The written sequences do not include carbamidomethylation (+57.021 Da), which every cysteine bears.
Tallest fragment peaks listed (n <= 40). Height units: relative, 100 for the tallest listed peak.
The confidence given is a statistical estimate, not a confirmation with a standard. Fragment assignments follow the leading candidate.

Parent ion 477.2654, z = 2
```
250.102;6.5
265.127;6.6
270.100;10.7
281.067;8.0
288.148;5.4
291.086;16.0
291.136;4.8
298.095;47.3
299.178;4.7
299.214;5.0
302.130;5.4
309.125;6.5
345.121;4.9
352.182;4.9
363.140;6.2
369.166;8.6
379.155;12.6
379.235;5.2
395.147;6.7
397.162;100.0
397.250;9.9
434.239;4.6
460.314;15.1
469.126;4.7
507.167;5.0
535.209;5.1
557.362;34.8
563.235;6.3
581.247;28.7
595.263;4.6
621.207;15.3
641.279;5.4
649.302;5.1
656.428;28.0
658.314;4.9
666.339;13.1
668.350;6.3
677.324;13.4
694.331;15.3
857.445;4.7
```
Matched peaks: y4 (460.31), y5 +P (557.36), y6 +V (656.43), y7 2+ +H (397.25), b2 +CH (298.10), b3 +V (397.16), b5 +PS (581.25), b6 +L (694.33), b3-H2O (379.16), b5-H2O (563.24), a2 (270.10), a3 (369.17), a6 (666.34)
Ranked matches:
#1 CHVPSLLK	99%
Modifications: only the fixed ones; Chemical formula: C42H72N12O11S; Monoisotopic mass: 952.5164 Da; Share of listed intensity explained: 65%; Backbone bonds with an ion: 6 of 7; Measured neutral mass: 952.516 Da; Order taken from the database: L7-K8

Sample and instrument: The proteins had been digested by trypsin. Acquisition was done on timsTOF Pro.